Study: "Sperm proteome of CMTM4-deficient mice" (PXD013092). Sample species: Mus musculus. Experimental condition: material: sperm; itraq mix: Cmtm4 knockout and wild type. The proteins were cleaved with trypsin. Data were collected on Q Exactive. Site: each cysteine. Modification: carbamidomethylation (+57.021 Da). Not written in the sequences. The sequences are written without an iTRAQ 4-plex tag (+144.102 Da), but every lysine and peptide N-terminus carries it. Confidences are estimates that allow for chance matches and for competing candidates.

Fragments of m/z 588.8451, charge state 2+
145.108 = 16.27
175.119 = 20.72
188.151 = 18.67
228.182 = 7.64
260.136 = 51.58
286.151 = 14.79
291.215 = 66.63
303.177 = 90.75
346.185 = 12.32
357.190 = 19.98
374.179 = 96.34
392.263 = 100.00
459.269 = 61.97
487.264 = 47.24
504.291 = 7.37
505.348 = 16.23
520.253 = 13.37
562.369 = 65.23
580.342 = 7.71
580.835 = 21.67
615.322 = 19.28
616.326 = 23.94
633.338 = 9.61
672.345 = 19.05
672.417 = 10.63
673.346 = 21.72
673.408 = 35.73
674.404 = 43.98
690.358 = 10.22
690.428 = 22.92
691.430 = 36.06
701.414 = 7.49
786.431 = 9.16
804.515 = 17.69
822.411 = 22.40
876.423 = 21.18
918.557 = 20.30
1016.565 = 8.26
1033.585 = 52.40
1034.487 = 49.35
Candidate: DNIQGITK, probability 99%
Intensity explained: 50%
Cleavages seen: 7 of 7
Protein: Histone H4 (H4c1, P62806)
Position in protein: 25-32
Labelled peaks: 145.11 cleaved tag | 260.14 b1 | 291.22 y1 | 346.19 a2 | 374.18 b2 | 392.26 y2 | 459.27 a3 | 487.26 b3 | 505.35 y3 | 562.37 y4 | 615.32 b4 | 672.35 b5 | 672.42 y5-H2O | 690.43 y5